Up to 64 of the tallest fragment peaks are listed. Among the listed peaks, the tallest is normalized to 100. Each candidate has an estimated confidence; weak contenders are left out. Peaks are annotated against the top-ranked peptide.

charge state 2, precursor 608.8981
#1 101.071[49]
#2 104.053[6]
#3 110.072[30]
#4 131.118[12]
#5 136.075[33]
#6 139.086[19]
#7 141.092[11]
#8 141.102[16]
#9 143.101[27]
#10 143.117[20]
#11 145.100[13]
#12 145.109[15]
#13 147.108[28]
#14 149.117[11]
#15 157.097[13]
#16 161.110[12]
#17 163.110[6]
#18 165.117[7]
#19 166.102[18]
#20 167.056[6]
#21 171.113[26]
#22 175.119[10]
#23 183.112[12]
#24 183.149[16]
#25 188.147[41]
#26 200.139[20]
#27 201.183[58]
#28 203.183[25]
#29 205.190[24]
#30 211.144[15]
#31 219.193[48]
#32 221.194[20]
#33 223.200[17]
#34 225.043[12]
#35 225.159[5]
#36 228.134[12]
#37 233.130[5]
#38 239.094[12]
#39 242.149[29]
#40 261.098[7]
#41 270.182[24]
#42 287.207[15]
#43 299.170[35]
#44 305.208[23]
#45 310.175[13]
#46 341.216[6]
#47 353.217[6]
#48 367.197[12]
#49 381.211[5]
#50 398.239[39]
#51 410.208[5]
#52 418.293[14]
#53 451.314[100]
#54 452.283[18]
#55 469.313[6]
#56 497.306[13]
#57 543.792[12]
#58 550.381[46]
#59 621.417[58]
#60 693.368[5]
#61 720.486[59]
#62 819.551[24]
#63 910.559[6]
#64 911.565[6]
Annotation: 451.314: y1 +K(itraq8), 550.381: y2 +V, 621.417: y3 +A, 720.486: y4 +V, 819.551: y5 +V, 157.097: b2 +VG, 270.182: b3 +L, 398.239: b4 +Q, 497.306: b5 +V, 139.086: b2-H2O, 381.211: b4-NH3, 469.313: a5, 299.170: internal-GLQ, 341.216: internal-LQV, 101.071: Imm-Q, 305.208: cleaved tag
Best candidate: VGLQVVAVK(itraq8)
Estimated confidence: secure, 99%
Not ruled out: nothing close
Modified residues: an iTRAQ 8-plex tag on K9
Formula: C49[13C]7H101N14[15N]O14
Bond coverage: 7 of 8
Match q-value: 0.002
Source protein: 60 kDa heat shock protein, mitochondrial (hsp60, E7D7N6)
Organism: Ctenopharyngodon idella
Observed mass: 1215.782 Da
Residues the ladder does not order: V1-G2

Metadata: The sample was taken from Ctenopharyngodon idella. Digestion enzyme: trypsin. Instrument = Q Exactive.